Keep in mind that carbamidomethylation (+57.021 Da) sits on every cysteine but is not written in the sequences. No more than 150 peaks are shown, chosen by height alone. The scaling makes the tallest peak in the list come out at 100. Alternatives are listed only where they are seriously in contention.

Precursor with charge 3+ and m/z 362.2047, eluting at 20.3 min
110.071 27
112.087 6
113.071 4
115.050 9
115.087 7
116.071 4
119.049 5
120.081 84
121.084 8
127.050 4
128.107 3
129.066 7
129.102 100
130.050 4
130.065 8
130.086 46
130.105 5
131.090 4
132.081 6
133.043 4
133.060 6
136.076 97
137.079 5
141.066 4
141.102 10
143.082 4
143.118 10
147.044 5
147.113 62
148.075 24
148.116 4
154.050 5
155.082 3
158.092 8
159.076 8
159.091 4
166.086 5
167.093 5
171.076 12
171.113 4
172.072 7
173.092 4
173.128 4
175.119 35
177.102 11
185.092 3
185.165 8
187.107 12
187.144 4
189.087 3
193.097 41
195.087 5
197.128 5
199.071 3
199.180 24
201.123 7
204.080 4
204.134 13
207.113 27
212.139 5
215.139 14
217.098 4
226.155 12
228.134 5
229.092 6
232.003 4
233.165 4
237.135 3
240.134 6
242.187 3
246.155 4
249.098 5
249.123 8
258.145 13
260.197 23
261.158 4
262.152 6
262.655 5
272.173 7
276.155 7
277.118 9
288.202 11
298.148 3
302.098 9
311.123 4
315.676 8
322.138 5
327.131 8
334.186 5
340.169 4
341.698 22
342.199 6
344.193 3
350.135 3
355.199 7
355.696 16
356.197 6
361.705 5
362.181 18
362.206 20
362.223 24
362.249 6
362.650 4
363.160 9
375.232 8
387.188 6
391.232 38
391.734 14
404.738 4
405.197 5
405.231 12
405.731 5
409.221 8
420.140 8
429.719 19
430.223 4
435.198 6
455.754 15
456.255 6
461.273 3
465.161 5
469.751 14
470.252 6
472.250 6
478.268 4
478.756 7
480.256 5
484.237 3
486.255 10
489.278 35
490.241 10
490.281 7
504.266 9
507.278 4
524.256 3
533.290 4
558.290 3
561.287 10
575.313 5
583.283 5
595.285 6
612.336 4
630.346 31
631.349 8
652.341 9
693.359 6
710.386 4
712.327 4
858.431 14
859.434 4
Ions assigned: {"129.102": "y1-H2O+", "130.086": "y1-NH3+", "131.090": "y1-NH3+ isotope", "147.113": "y1+", "148.116": "y1+ isotope", "199.180": "a2+", "228.134": "internal-IGG", "229.092": "internal-GGN", "258.145": "y2-H2O+", "276.155": "y2+", "315.676": "y5++", "355.199": "internal-PKE", "362.206": "parent+++", "387.188": "y3-H2O+", "405.197": "y3+", "405.231": "b8++", "405.731": "b8++ isotope", "429.719": "y8++", "430.223": "y8++ isotope", "469.751": "b9++", "470.252": "b9++ isotope", "484.237": "internal-PKEE", "533.290": "y4+", "612.336": "y5-H2O+", "630.346": "y5+", "631.349": "y5+ isotope", "858.431": "y8+", "859.434": "y8+ isotope"}
Putative IDs:
1. LIGGNPKEEK: very high, 99%
Modifications: none
Calculated mass: 1083.5924 Da
Precursor mass error: -0.1 ppm
Intensity explained: 28%
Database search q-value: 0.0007
Source protein: Monocarboxylate transporter 1 (SLC16A1, Q3MHW6)
Residues: 233-242
Specificity: one end was not made by the enzyme
Order taken from the database: G3-N5

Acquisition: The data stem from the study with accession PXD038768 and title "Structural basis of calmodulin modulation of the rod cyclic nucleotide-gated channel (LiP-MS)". The origin of the sample is Bos taurus. The sample: material: rod outer segment membranes. Enzymatic digestion was performed using trypsin. The mass spectrometer used was Orbitrap Exploris 480, with HCD as the fragmentation method.